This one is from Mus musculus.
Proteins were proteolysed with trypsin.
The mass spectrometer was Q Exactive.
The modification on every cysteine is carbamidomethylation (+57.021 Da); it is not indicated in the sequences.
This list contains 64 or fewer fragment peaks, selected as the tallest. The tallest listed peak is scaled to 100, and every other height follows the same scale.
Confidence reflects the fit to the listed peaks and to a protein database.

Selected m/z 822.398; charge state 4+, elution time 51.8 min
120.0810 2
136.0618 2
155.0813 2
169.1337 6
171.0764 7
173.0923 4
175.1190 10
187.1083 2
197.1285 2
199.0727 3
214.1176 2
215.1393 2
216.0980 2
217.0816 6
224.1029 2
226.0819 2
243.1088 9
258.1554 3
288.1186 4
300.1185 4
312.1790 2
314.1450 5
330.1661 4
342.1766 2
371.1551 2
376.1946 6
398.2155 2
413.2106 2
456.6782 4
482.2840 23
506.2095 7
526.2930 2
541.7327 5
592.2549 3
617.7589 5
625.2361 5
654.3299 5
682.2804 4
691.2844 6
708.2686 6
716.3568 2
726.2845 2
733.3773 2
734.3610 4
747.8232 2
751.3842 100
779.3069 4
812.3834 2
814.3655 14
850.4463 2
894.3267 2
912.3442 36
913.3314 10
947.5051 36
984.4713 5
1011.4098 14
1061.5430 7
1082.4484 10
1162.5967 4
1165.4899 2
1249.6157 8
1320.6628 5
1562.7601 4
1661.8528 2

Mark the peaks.
175.1190  y1
312.1790  y2
482.2840  y4
654.3299  y6
751.3842  y7
376.1946  y7^2
850.4463  y8
947.5051  y9
1061.5430  y10
1162.5967  y11
1249.6157  y12
1320.6628  y13
1562.7601  y15
1661.8528  y16
258.1554  b2
625.2361  b5
726.2845  b6
912.3442  b8
456.6782  b8^2
1011.4098  b9
506.2095  b9^2
1082.4484  b10
541.7327  b10^2
592.2549  b11^2
733.3773  y7-H2O
734.3610  y7-NH3
716.3568  y14-NH3^2
398.2155  b4-H3PO4
708.2686  b6-H2O
779.3069  b7-H2O
814.3655  b8-H3PO4
894.3267  b8-H2O
984.4713  b10-H3PO4
1165.4899  b11-H2O
691.2844  b13-H2O^2
747.8232  b14-H2O^2
155.0813  internal-PG
169.1337  internal-PV-CO
173.0923  internal-TA
197.1285  internal-PV
199.0727  internal-SE-H2O
214.1176  internal-VN
216.0980  internal-TN
217.0816  internal-SE
243.1088  internal-NQ
288.1186  internal-TAD
314.1450  internal-NQA
330.1661  internal-SEL
342.1766  internal-VNQ
413.2106  internal-VNQA

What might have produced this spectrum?
RTS[+79.9663]AETADVATSELLVNQASTNPVPGDGLHR
Reliability: 95%

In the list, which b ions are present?
b2, b5, b6, b8, b9, b10 and b11.

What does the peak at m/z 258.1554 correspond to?
The ion b2 accounts for m/z 258.1554: the first 2 residues (RT), charge 1+.